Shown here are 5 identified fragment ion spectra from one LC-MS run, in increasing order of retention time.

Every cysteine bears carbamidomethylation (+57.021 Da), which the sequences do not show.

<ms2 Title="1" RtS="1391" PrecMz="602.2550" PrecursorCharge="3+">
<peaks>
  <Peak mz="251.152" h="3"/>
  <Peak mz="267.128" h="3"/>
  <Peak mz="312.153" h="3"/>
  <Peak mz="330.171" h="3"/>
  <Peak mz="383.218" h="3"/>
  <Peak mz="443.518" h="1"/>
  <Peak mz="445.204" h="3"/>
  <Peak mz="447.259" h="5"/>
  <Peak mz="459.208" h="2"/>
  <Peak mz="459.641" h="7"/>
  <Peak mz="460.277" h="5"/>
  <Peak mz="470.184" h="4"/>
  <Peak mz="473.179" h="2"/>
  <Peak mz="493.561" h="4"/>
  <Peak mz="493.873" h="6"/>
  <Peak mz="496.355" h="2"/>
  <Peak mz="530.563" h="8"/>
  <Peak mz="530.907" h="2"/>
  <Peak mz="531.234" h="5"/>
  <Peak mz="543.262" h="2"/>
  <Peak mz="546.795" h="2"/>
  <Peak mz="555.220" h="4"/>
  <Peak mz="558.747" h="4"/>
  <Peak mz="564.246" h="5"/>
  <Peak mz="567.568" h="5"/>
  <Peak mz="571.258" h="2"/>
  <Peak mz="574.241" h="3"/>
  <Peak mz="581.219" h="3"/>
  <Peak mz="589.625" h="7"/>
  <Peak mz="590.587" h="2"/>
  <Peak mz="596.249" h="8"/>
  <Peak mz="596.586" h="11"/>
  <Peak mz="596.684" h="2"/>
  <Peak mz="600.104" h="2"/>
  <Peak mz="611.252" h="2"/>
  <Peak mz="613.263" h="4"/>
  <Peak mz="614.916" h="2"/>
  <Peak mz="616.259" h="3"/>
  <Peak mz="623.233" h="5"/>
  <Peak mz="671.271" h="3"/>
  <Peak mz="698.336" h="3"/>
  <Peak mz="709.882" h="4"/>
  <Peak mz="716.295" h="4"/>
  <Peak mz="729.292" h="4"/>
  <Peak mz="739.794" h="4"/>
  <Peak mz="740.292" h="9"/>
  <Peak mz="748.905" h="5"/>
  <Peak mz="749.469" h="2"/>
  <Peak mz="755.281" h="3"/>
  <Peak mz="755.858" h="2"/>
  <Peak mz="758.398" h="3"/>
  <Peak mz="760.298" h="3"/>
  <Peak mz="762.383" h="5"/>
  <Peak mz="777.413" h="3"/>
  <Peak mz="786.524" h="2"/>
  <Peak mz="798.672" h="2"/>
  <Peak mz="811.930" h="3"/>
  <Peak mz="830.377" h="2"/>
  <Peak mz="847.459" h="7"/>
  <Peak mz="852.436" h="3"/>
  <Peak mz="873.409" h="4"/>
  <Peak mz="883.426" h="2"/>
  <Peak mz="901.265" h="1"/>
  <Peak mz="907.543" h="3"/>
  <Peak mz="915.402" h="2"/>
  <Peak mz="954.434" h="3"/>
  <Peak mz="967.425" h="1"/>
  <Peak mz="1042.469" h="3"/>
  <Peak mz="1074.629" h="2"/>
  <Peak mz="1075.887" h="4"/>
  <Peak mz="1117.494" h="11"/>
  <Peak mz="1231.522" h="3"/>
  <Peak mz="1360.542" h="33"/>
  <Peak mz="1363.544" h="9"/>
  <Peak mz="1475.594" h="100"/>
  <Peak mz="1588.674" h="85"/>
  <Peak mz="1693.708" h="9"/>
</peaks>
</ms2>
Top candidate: DTIDEDGWLHSGDCGK (0.90)
Chemical formula: C74H109N21O30S | Precursor error: +3.4 ppm | Intensity explained: 54% | Cleavages seen: 7 of 15 | Precursor neutral mass: 1803.743 Da
Ion assignments: 251.152 int LH, 312.153 b3-18, 330.171 b3, 459.208 int TIDE, 558.747 y10^2, 574.241 b5, 596.249 precursor-18^3, 596.586 precursor-17^3, 616.259 y11^2, 623.233 y6, 729.292 y13-18^2, 760.298 y7, 1231.522 y11, 1360.542 y12, 1475.594 y13, 1588.674 y14

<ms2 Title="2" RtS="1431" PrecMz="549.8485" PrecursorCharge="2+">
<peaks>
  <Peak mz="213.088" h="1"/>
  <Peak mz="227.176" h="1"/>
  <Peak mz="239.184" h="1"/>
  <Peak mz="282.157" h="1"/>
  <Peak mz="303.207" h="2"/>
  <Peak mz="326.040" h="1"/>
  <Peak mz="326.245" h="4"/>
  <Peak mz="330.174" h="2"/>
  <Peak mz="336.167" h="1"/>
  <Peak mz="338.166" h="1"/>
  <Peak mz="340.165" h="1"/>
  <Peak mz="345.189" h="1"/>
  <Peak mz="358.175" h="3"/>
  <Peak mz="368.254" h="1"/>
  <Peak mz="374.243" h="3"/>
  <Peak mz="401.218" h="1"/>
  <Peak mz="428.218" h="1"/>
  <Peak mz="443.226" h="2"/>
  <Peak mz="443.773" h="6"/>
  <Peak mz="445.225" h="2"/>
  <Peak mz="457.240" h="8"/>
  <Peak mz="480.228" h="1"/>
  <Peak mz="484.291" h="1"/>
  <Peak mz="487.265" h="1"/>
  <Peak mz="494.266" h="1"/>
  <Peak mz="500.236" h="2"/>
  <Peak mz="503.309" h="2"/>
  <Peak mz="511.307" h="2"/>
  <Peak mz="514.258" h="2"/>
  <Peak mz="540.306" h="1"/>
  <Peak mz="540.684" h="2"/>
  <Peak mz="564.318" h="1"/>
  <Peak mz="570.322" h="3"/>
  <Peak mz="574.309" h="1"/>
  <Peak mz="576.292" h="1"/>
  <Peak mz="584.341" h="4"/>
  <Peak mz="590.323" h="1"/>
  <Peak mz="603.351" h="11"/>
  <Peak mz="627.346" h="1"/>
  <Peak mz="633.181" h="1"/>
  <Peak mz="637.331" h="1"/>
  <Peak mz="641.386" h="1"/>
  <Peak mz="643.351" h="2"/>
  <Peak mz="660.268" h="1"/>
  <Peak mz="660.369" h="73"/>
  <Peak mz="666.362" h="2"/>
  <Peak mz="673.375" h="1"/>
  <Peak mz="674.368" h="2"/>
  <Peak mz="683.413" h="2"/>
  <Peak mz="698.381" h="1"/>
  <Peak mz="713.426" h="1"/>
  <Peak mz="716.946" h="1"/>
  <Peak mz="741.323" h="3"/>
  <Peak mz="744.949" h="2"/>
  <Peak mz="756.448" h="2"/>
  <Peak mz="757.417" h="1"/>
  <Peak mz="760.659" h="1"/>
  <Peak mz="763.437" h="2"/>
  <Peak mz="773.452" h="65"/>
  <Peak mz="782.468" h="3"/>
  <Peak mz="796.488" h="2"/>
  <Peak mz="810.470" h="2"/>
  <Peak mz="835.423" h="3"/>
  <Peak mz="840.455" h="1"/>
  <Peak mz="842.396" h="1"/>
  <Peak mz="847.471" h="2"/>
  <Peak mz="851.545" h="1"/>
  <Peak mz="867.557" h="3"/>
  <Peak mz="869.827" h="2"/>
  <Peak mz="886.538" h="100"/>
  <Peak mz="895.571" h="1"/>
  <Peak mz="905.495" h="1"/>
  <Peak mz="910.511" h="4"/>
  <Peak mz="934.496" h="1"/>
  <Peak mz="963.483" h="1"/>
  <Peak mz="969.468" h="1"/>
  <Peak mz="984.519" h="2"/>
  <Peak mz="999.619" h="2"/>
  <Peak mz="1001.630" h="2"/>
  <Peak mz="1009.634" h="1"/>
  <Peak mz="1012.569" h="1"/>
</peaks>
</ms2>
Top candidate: VIIIGTQAVGK (0.99)
Chemical formula: C50H91N13O14 | Precursor error: +1.5 ppm | Intensity explained: 71% | Cleavages seen: 8 of 10 | Precursor neutral mass: 1097.682 Da
Ion assignments: 227.176 int II, 303.207 y3, 326.245 b3, 358.175 int GTQA, 374.243 y4, 443.773 y9^2, 603.351 y6, 643.351 y7-17, 660.369 y7, 773.452 y8, 796.488 b8, 886.538 y9, 895.571 b9, 999.619 y10

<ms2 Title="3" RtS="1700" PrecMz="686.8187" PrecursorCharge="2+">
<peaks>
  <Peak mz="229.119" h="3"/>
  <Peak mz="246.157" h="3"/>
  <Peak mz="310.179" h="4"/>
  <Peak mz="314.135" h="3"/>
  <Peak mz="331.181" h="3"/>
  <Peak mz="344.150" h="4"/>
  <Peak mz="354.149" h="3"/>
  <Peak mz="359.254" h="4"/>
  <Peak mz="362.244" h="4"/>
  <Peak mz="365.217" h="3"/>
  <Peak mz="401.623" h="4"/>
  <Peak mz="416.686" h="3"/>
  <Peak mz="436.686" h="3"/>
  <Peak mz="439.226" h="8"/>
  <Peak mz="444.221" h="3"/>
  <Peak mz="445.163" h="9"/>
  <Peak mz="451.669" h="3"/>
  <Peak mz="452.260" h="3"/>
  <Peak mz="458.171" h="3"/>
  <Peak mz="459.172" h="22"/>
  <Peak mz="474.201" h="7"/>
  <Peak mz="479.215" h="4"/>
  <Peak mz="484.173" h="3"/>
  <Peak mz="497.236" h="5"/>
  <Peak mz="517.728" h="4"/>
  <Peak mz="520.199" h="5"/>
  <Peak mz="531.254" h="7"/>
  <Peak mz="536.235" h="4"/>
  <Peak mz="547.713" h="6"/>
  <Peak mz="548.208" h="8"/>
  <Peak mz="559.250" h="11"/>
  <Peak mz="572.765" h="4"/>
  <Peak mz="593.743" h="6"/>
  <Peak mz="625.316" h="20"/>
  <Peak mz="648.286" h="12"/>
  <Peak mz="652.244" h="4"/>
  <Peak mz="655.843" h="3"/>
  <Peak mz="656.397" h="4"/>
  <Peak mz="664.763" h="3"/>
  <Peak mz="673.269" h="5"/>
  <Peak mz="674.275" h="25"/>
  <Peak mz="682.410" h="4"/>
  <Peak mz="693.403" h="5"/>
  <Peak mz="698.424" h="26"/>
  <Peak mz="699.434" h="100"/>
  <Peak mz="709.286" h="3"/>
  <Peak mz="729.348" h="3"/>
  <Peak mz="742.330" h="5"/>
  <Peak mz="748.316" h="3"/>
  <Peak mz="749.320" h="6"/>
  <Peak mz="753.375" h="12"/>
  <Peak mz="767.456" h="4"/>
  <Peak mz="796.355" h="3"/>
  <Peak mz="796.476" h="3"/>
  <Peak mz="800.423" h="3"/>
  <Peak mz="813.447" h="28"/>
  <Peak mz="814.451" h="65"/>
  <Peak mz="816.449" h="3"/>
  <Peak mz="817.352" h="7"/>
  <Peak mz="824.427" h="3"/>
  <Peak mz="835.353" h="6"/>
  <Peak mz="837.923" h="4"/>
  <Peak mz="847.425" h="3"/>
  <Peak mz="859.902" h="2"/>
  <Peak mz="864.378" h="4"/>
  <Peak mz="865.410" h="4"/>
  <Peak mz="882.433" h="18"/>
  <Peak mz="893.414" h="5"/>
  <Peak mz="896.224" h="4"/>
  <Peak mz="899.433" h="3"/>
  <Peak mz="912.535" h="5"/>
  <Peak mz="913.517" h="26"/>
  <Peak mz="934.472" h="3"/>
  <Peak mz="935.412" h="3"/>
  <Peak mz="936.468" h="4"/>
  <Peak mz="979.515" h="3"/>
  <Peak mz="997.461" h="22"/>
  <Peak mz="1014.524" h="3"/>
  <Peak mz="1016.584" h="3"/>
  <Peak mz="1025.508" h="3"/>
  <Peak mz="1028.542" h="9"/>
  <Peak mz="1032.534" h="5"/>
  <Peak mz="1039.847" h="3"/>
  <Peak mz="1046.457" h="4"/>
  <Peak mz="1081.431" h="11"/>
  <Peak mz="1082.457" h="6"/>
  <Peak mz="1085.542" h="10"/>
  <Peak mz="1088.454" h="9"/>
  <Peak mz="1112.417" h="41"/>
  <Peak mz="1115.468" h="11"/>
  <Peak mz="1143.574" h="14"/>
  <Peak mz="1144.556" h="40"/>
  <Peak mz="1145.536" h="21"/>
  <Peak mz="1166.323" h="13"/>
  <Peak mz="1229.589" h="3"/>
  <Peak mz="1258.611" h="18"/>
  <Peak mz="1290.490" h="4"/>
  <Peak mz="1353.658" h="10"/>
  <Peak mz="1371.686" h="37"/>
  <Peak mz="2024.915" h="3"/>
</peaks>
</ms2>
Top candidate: DLFDEQSVEYK (0.90)
Chemical formula: C61H89N13O23 | Precursor error: +2.5 ppm | Intensity explained: 12% | Cleavages seen: 8 of 10 | Precursor neutral mass: 1371.623 Da
Ion assignments: 229.119 b2, 310.179 y2, 439.226 y3, 572.765 y9^2, 625.316 y5, 748.316 b6, 753.375 y6, 817.352 b7-18, 835.353 b7, 865.410 y7-17, 882.433 y7, 997.461 y8, 1046.457 b9-17
Likely co-fragmented peptide: LDDDVDPELIAR, 2+, precursor 685.84. Ions: 246.157 y2, 344.150 b3, 459.172 b4, 673.269 b6, 698.424 y6, 813.447 y7

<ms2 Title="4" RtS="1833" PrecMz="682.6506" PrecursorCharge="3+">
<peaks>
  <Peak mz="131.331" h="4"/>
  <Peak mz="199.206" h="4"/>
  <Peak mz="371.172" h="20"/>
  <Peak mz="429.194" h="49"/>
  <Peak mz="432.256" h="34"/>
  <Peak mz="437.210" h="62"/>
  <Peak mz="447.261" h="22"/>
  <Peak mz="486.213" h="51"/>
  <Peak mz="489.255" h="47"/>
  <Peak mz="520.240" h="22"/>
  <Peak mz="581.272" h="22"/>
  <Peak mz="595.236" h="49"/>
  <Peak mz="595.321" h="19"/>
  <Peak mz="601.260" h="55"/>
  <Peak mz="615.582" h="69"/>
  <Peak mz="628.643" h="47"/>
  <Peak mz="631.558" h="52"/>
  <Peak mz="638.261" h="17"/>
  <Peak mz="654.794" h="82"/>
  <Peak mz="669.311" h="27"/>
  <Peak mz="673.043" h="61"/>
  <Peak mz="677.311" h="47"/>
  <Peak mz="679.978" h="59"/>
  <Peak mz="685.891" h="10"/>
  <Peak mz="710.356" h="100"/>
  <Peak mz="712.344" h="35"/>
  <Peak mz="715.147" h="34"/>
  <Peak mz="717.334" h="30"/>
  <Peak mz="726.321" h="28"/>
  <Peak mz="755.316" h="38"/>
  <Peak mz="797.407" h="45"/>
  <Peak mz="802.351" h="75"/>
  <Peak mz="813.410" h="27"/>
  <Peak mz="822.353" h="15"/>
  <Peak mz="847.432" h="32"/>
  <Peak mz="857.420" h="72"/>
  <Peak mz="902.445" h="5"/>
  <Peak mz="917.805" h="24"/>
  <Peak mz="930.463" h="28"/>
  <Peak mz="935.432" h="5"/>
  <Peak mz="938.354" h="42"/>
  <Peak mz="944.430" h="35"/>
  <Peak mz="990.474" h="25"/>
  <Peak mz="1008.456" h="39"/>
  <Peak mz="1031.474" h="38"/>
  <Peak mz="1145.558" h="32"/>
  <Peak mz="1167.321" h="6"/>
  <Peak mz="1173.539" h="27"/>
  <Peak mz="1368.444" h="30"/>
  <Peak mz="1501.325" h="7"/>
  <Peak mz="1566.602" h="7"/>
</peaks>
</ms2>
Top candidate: YGFDHQGPLSSFDYASVR (0.90)
Chemical formula: C93H128N24O29 | Precursor error: +1.0 ppm | Intensity explained: 18% | Cleavages seen: 6 of 17 | Precursor neutral mass: 2044.930 Da
Ion assignments: 432.256 y4, 595.321 y5, 710.356 y6, 726.321 b13^2, 857.420 y7, 944.430 y8, 1031.474 y9

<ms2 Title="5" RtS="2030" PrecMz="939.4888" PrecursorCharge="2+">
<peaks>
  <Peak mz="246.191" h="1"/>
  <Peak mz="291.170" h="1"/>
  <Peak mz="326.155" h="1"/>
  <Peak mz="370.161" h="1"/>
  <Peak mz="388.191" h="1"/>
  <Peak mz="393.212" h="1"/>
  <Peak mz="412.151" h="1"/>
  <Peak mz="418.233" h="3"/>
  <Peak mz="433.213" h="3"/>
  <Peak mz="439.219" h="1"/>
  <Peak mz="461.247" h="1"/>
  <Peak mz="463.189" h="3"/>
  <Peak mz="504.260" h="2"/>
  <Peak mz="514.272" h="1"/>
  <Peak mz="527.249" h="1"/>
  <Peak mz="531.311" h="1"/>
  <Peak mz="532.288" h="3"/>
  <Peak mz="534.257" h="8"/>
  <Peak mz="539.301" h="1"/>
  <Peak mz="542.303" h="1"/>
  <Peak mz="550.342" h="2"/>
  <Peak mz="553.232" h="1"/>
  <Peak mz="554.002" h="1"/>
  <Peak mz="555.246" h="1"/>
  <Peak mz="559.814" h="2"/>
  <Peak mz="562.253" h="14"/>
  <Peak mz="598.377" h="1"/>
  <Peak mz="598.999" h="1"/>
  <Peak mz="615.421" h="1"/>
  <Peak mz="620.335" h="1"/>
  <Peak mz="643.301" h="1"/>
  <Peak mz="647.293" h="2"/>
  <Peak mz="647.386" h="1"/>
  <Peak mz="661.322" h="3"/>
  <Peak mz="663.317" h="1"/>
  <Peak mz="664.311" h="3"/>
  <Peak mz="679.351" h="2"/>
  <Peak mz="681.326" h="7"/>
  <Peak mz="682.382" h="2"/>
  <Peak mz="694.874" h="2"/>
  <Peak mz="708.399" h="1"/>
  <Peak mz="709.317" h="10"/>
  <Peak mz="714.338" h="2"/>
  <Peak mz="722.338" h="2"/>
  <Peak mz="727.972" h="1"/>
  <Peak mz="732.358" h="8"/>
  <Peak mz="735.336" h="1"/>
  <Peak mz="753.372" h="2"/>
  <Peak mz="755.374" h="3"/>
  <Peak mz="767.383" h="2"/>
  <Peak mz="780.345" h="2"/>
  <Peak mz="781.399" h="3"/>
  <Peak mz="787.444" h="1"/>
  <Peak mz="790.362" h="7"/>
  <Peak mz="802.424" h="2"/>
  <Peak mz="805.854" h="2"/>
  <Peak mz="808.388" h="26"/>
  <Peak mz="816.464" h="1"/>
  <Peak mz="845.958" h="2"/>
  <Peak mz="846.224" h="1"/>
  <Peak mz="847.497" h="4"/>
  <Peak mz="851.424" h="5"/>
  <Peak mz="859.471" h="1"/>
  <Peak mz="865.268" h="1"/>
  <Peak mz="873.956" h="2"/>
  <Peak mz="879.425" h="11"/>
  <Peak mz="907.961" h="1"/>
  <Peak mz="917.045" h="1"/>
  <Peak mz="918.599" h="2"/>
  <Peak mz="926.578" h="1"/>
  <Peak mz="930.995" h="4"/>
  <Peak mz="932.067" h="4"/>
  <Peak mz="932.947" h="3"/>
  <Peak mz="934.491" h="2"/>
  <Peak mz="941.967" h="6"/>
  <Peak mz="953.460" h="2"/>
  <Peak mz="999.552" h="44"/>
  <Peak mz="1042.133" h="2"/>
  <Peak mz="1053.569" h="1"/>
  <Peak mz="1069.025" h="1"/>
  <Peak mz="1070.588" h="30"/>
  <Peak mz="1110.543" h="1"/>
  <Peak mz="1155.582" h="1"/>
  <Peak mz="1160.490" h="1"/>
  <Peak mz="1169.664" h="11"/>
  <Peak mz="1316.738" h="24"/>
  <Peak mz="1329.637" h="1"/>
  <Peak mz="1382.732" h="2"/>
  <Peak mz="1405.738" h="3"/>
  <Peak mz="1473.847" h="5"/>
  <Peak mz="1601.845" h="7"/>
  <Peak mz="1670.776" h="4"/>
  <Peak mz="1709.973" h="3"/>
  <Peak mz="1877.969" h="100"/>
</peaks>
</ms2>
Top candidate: FEEGVFVAPNASVIGDVK (0.90)
Chemical formula: C86H132N20O27 | Precursor error: +3.2 ppm | Intensity explained: 67% | Cleavages seen: 8 of 17 | Taxon: Phytophthora nicotianae | Precursor neutral mass: 1876.963 Da
Ion assignments: 418.233 y4, 433.213 int EGVF, 463.189 b4, 531.311 y5, 534.257 a5, 562.253 b5, 681.326 a6, 708.399 y14^2, 709.317 b6, 790.362 b7-18, 808.388 b7, 879.425 b8, 999.552 y10, 1053.569 y11-17, 1070.588 y11, 1169.664 y12, 1316.738 y13, 1329.637 b13-18, 1601.845 y16, 1877.969 precursor

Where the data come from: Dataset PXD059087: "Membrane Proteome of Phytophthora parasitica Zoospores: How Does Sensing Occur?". Derived from Phytophthora nicotianae. The digesting enzyme was trypsin. For these measurements the instrument was timsTOF Pro.